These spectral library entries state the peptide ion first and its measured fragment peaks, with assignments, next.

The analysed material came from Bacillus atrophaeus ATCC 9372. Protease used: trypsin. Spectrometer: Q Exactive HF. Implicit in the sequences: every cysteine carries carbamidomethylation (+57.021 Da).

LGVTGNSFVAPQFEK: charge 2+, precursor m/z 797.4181
120.0809 [35] "imm(F)"
129.1019 [72] "y1-H2O"
130.0861 [21] "y1-NH3"
141.7135 [16]
147.1125 [65] "y1"
157.0969 [23] "int. GV"
171.1122 [106] "b2"
173.1285 [30] "int. VT-CO"
175.1192 [17]
183.1122 [36] "int. VT-H2O"
201.1228 [87] "int. VT"
225.1585 [58]
226.1180 [78] "int. PQ"
240.1339 [45]
258.1442 [118] "y2-H2O"
270.1803 [97] "b3"
272.1707 [75]
273.1188 [60] "int. TGN"
274.6691 [16]
276.1544 [50] "y2"
297.1538 [33] "int. APQ"
311.1696 [26]
315.1653 [20] "int. GVTG"
316.1645 [20]
326.2082 [20]
349.1468 [21] "int. NSF"
353.2170 [62] "b4-H2O"
360.1511 [37] "int. TGNS"
371.2273 [89] "b4"
373.1863 [72] "int. PQF"
375.3853 [16]
400.2563 [35]
423.2235 [171] "y3"
425.2082 [16]
474.2375 [21]
489.2075 [21]
490.1900 [27]
495.2165 [20]
497.2692 [36]
502.2274 [93] "int. PQFE"
507.2538 [17]
525.2654 [75] "b6-NH3"
534.2557 [22] "y4-NH3"
542.2860 [29] "b6"
551.2822 [48] "y4"
561.2654 [33]
571.2578 [18]
573.2631 [35]
588.2727 [24]
589.2609 [21]
594.2855 [43]
606.2838 [18]
612.2917 [30] "b7-NH3"
628.2755 [23]
630.3245 [46] "y5-H2O"
631.3165 [24]
642.2845 [21]
648.3332 [1000] "y5"
659.3173 [19]
660.3036 [26]
683.3575 [19]
701.3594 [43] "y6-H2O"
719.3697 [627] "y6"
721.3859 [18]
727.3586 [17]
732.3685 [20]
741.3547 [22]
759.3667 [24] "b8-NH3"
788.4100 [30] "precursor-H2O++"
818.2779 [24]
818.4383 [320] "y7"
857.4366 [22]
929.4798 [28]
947.5057 [16]
965.5057 [242] "y8"
1052.5365 [274] "y9"
1149.5493 [24] "y10-NH3"
1166.5736 [115] "y10"
1206.5649 [50] "y11-NH3"
1223.6014 [268] "y11"
1307.6097 [21]
1308.7010 [19]
1324.6519 [191] "y12"
Match probability: 99%

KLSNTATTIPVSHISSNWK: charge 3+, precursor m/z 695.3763
147.1127 [154] "y1"
157.1331 [174]
159.0915 [196] "imm(W)"
169.1334 [117] "int. PV-CO"
175.1193 [156]
185.1275 [138]
187.1441 [82]
197.1282 [138] "int. PV"
223.1547 [116] "int. HI-CO"
225.0975 [89] "int. SH"
240.0976 [109]
251.1498 [307] "int. HI"
256.1289 [85]
258.1081 [94]
294.4428 [75]
353.1812 [93]
371.1902 [126]
380.2053 [115]
391.2153 [104]
398.2170 [271]
400.2211 [77] "b8-H2O++"
427.7276 [127]
436.2255 [101] "y7++"
441.2592 [172]
442.2291 [196]
471.2260 [75] "y8-NH3++"
479.7372 [113] "y8++"
549.2109 [116]
555.3124 [135] "b11-NH3++"
577.8058 [451] "y10++"
578.2991 [415]
596.2813 [123]
621.2968 [275] "y5"
644.3174 [96]
666.8736 [86] "b13-H2O++"
671.3165 [150]
698.3751 [102] "b7-H2O"
716.3909 [124] "b7"
717.3793 [217]
723.3875 [1000]
734.3793 [288] "y6"
799.4288 [246] "b8-H2O"
817.4362 [316] "b8"
836.4703 [603]
854.4338 [194]
867.9639 [90] "b17-NH3++"
871.4387 [145] "y7"
912.5249 [95] "b9-H2O"
914.5073 [85]
930.5134 [317] "b9"
931.5285 [91]
949.5498 [250]
958.4707 [338] "y8"
1008.4862 [104]
1046.4816 [110]
1057.5459 [142] "y9"
1077.6007 [91]
1137.5575 [85] "y10-NH3"
1154.5903 [949] "y10"
1156.5894 [149]
1206.6293 [89]
1893.3041 [86]
Match probability: 99%

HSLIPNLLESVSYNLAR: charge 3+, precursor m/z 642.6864
136.0754 [132] "imm(Y)"
143.1175 [42]
147.1122 [17]
158.0919 [21] "y1-NH3"
159.1126 [73] "int. SV-CO"
171.1127 [60]
175.1184 [157] "y1"
185.1643 [43]
187.1072 [32] "int. SV"
187.1431 [28]
197.1277 [27]
199.0712 [39]
199.1785 [25] "int. LI-CO"
201.1237 [18] "int. SL"
212.1022 [106] "int. PN"
213.1595 [30]
215.1381 [47] "int. LE-CO"
217.1367 [30]
223.1073 [28]
225.0972 [83] "b2"
227.1751 [27] "int. LI"
237.1230 [25]
242.1489 [60]
243.1327 [72] "int. LE"
246.1553 [52] "y2"
274.6612 [33] "b5++"
280.1639 [37]
288.2023 [17]
290.1614 [22]
293.1125 [20]
300.1533 [18]
302.1597 [17]
312.1544 [82]
320.1697 [22] "b3-H2O"
322.1859 [30]
325.1846 [53] "int. IPN"
331.6842 [58] "b6++"
338.1815 [111] "b3"
357.1739 [26]
359.2361 [22] "y3"
365.1453 [33] "int. SYN"
371.1908 [27]
374.2297 [27]
387.2715 [28]
388.2254 [193] "b7++"
423.2699 [77] "a4"
433.2551 [27] "b4-H2O"
438.2695 [23] "int. LIPN"
444.7691 [72] "b8++"
451.2648 [574] "b4"
451.3360 [29]
456.2516 [33] "y4-NH3"
470.2607 [25]
473.2822 [118] "y4"
500.2562 [252]
524.2566 [23]
549.2761 [25]
551.3597 [17]
567.3126 [37] "int. PNLLE"
613.3458 [64]
614.3945 [69]
619.3113 [21]
634.3602 [17]
636.3437 [317] "y5"
644.3473 [47] "b6-H2O"
645.3379 [20] "b6-NH3"
662.3607 [769] "b6"
705.3643 [19] "y6-H2O"
706.3495 [36] "y6-NH3"
723.3766 [1000] "y6"
727.4798 [26]
742.3801 [74]
747.4478 [66] "a7"
757.4352 [76] "b7-H2O"
758.4282 [49]
775.4458 [659] "b7"
784.5103 [58]
785.5016 [31]
822.4449 [231] "y7"
870.5124 [23] "b8-H2O"
885.5547 [79]
886.5437 [32]
888.5291 [88] "b8"
891.4531 [27]
894.4778 [22]
905.4478 [51]
906.4847 [20]
909.4767 [531] "y8"
1006.4849 [18]
1007.5712 [28]
1013.6020 [22]
1017.5626 [49] "b9"
1020.5073 [107] "y9-H2O"
1038.5187 [680] "y9"
1069.5502 [33]
1072.5916 [18]
1086.5939 [122] "b10-H2O"
1104.5983 [31] "b10"
1151.6084 [89] "y10"
1170.6052 [17]
Match probability: 99%

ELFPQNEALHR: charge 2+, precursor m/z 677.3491
107.5656 [31]
110.0543 [27]
110.0714 [36] "imm(H)"
115.0858 [26]
120.0807 [402] "imm(F)"
129.1020 [57]
141.6225 [33]
157.1329 [55] "int. AL-CO"
175.1186 [162] "y1"
185.1277 [34] "int. AL"
197.1280 [50]
201.1234 [30]
215.1384 [326] "a2"
217.1336 [35]
225.1225 [89] "b2-H2O"
226.1175 [142] "int. PQ"
243.1331 [445] "b2"
312.1767 [78] "y2"
425.2666 [36]
425.7117 [51] "y7-NH3++"
465.2314 [137]
473.7502 [34] "y8-H2O++"
474.2388 [67] "y8-NH3++"
482.7504 [864] "y8++"
496.2987 [94] "y4"
556.2859 [271] "y9++"
625.3405 [78] "y5"
739.3829 [214] "y6"
867.4449 [137] "y7"
868.4327 [46]
879.3947 [34]
947.4662 [67] "y8-NH3"
964.4933 [1000] "y8"
966.4875 [66]
1067.4944 [36]
1111.5516 [61] "y9"
Match probability: 99%